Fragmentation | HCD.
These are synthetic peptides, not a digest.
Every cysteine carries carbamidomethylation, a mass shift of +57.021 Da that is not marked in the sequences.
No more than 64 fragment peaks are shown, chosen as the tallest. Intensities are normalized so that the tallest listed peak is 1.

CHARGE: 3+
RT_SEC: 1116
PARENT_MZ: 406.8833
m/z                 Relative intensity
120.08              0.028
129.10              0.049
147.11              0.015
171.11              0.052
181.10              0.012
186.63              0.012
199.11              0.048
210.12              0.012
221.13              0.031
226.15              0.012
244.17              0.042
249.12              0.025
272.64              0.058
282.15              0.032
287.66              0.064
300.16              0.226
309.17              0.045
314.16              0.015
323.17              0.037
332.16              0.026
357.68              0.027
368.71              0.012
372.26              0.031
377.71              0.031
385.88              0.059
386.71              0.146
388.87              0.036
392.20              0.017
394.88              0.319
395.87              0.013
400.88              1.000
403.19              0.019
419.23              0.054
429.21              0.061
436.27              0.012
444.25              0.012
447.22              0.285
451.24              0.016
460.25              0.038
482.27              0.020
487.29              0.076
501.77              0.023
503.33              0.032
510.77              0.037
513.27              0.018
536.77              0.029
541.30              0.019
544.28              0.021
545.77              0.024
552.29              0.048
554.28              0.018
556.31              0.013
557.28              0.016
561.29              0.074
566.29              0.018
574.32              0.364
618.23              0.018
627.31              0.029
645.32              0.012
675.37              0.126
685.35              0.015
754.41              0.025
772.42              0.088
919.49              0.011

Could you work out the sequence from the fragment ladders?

At charge 3+, a precursor m/z of 406.8833 gives a neutral mass of 1217.628 Da.

y ions in order from the C-terminus, measured from water plus a proton (19.018):
y1 147.11: +128.09 = K
y2 244.17: +97.06 = P
y3 372.26: +128.09 = K
y4 487.29: +115.03 = D
y5 574.32: +87.03 = S
y6 675.37: +101.05 = T
y7 772.42: +97.05 = P
y8 919.49: +147.07 = F
From the last y ion up to MH+: 299.15 = a gap that may be L/I + W (this step gives no order)

Beginning at a proton (1.007), read the b ions from the N-terminus:
b2 199.11: +198.10 = a gap that may be P + T (this step gives no order)
b4 447.22: +248.11 = a gap that may be F + T (this step gives no order)
b5 544.28: +97.06 = P
b6 645.32: +101.04 = T

b 199.11 plus y 919.49 differs from the neutral mass plus two protons by 101.04 = T

Reading, N- to C-terminus: [198.10 Da]TFPTSDKPK (unresolved stretches are given as masses).

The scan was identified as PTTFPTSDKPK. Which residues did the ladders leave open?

- PT: calculated 198.100, observed 198.10
Whole peptide: calculated 1217.629 Da, measured 1217.628.

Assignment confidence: confident
Peak annotations:
| m/z | ion |
|---|---|
| 120.08 | immonium F |
| 129.10 | y1-H2O |
| 147.11 | y1 |
| 171.11 | a2 |
| 181.10 | b2-H2O |
| 186.63 | y3^2 |
| 199.11 | b2 |
| 221.13 | internal-TF-CO |
| 226.15 | y2-H2O |
| 244.17 | y2 |
| 249.12 | internal-TF |
| 282.15 | b3-H2O |
| 287.66 | y5^2 |
| 372.26 | y3 |
| 377.71 | y7-H2O^2 |
| 386.71 | y7^2 |
| 400.88 | parent-H2O^3 |
| 419.23 | a4 |
| 429.21 | b4-H2O |
| 447.22 | b4 |
| 451.24 | y8-H2O^2 |
| 460.25 | y8^2 |
| 487.29 | y4 |
| 501.77 | y9-H2O^2 |
| 510.77 | y9^2 |
| 536.77 | b10^2 |
| 544.28 | b5 |
| 552.29 | y10-H2O^2 |
| 556.31 | y5-H2O |
| 561.29 | y10^2 |
| 574.32 | y5 |
| 627.31 | b6-H2O |
| 645.32 | b6 |
| 675.37 | y6 |
| 754.41 | y7-H2O |
| 772.42 | y7 |
| 919.49 | y8 |